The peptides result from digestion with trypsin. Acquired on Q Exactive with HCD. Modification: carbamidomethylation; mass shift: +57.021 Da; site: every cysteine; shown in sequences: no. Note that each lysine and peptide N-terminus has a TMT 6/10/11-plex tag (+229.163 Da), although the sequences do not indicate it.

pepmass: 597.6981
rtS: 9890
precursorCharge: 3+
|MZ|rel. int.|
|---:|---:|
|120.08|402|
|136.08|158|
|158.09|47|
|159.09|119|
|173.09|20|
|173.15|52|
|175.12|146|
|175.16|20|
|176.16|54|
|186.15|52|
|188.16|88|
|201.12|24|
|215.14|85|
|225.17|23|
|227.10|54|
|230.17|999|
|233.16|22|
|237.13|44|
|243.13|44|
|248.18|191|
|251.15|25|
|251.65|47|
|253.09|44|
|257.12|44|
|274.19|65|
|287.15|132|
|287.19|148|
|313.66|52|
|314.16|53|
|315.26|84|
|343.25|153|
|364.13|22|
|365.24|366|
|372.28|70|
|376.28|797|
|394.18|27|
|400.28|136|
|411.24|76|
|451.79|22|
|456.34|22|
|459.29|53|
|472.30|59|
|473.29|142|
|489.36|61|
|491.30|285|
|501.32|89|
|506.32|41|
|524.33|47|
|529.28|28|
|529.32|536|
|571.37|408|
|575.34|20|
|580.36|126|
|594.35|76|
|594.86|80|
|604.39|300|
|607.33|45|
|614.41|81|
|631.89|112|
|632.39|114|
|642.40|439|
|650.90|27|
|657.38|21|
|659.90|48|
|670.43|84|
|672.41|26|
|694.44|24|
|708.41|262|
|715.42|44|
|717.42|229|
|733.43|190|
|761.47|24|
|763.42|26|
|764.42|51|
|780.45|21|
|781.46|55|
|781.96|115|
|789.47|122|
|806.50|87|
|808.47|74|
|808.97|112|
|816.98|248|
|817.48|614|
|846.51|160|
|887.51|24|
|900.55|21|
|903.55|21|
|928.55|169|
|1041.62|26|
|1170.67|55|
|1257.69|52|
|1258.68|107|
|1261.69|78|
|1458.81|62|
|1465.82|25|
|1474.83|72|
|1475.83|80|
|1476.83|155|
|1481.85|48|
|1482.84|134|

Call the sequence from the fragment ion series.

Since the precursor at m/z 597.6981 has charge 3+, its neutral mass is 1790.072 Da.

y series | from C-terminus | start H2O + H+ (19.018):
y1 376.28: +357.26 = K(+229.16)
y2 491.30: +115.02 = D
y3 604.39: +113.09 = L/I
y4 733.43: +129.04 = E
y5 846.51: +113.08 = L/I
Spacing between the final y ion and MH+: 944.57 = residues not identified by this step

We read the b series from the N-terminus, starting from a proton (1.007):
b1 287.19: +286.18 = G with the terminal +229.16
b2 400.28: +113.09 = L/I
b3 529.32: +129.04 = E
b4 642.40: +113.08 = L/I
b5 789.47: +147.07 = F

b 789.47 plus y 846.51 differs from the neutral mass plus two protons by 156.11 = R

Matched peptide: GLELFRLELDK. Calculated mass: 1790.071 Da. Caveat: nothing in these steps tells L from I.

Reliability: 99%
Interpreted peaks:
  120.08 imm. F
  230.17 intact tag
  287.19 b1
  372.28 a2
  376.28 y1
  400.28 b2
  473.29 b6++
  491.30 y2
  501.32 a3
  529.32 b3
  575.34 y7++
  594.35 b8++
  594.86 b8++ M+1
  604.39 y3
  614.41 a4
  631.89 y8++
  632.39 y8++ M+1
  642.40 b4
  650.90 b9++
  708.41 b10++
  715.42 y4-H2O
  733.43 y4
  761.47 a5
  789.47 b5
  846.51 y5
  928.55 b6-NH3
  1041.62 b7-NH3
  1170.67 b8-NH3